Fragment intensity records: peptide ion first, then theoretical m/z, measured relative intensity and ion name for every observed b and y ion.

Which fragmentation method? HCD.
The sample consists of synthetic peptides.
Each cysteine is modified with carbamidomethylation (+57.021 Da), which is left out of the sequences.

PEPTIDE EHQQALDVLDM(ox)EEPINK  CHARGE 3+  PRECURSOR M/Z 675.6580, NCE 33
147.113: 234 "y1"
261.156: 564 "y2"
262.117: 72 "b4^2+"
267.109: 217 "b2"
374.240: 87 "y3"
395.167: 137 "b3"
411.691: 127 "b7^2+"
471.293: 1000 "y4"
523.226: 200 "b4"
594.263: 374 "b5"
600.335: 185 "y5"
707.347: 161 "b6"
729.378: 256 "y6"
822.374: 942 "b7"
876.413: 301 "y7"
921.442: 713 "b8"
991.440: 389 "y8"
1104.524: 151 "y9"
1149.553: 112 "b10"

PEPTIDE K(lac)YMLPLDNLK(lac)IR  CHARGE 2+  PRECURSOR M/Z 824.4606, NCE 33
175.119: 108 "y1"
288.203: 48 "y2"
364.187: 418 "b2"
467.241: 28 "b7^2+"
488.319: 24 "y3"
495.227: 501 "b3"
520.809: 22 "y8^2+"
601.403: 11 "y4"
608.311: 19 "b4"
715.446: 183 "y5"
830.473: 60 "y6"
943.557: 52 "y7"
1040.610: 1000 "y8"
1153.694: 168 "y9"
1284.734: 218 "y10"
1447.798: 47 "y11"
1473.802: 8 "b11"

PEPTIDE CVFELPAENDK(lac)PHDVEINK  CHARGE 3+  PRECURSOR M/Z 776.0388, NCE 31
131.081: 15 "y2^2+"
147.113: 252 "y1"
261.156: 347 "y2"
476.248: 110 "y8^2+"
503.282: 146 "y4"
576.306: 21 "y9^2+"
602.351: 159 "y5"
633.820: 29 "y10^2+"
649.301: 10 "b5"
717.378: 174 "y6"
736.840: 25 "b12^2+"
755.363: 73 "y12^2+"
790.881: 101 "y13^2+"
805.369: 382 "b13^2+"
839.408: 1000 "y14^2+"
854.437: 180 "y7"
895.950: 355 "y15^2+"
951.489: 562 "y8"
960.471: 59 "y16^2+"
1034.005: 119 "y17^2+"
1083.539: 204 "y18^2+"
1151.605: 283 "y9"
1266.632: 72 "y10"
1380.675: 164 "y11"
1472.673: 9 "b12"
1509.718: 58 "y12"
1677.808: 94 "y14"

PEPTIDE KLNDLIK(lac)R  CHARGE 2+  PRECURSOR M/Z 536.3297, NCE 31
175.119: 1000 "y1"
242.186: 153 "b2"
375.235: 83 "y2"
449.274: 3 "b7^2+"
471.256: 171 "b4"
584.340: 62 "b5"
601.403: 294 "y4"
697.424: 22 "b6"
716.430: 115 "y5"
830.473: 936 "y6"
897.540: 22 "b7"
943.557: 556 "y7"

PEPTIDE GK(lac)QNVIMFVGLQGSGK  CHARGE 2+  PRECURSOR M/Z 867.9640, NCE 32
147.113: 556 "y1"
204.134: 108 "y2"
258.145: 1000 "b2"
348.188: 529 "y4"
386.203: 329 "b3"
476.246: 230 "y5"
500.246: 167 "b4"
512.268: 113 "y10^2+"
545.292: 73 "b9^2+"
589.330: 66 "y6"
599.315: 924 "b5"
618.344: 134 "y12^2+"
646.352: 522 "y7"
745.420: 315 "y8"
766.401: 36 "b14^2+"
892.489: 265 "y9"
990.508: 236 "b8"
1023.529: 402 "y10"
1136.613: 880 "y11"
1235.682: 97 "y12"
1259.682: 40 "b11"
1349.725: 202 "y13"
1477.783: 70 "y14"

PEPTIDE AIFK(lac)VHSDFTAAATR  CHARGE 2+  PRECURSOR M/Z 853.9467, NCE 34
175.119: 311 "y1"
185.128: 131 "b2"
332.197: 84 "b3"
489.278: 92 "y5"
532.313: 178 "b4"
538.760: 129 "y10^2+"
631.381: 47 "b5"
688.352: 34 "y12^2+"
737.394: 225 "y7"
761.886: 107 "y13^2+"
852.421: 117 "y8"
939.453: 475 "y9"
1076.512: 1000 "y10"
1175.580: 279 "y11"
1375.696: 56 "y12"
1522.765: 60 "y13"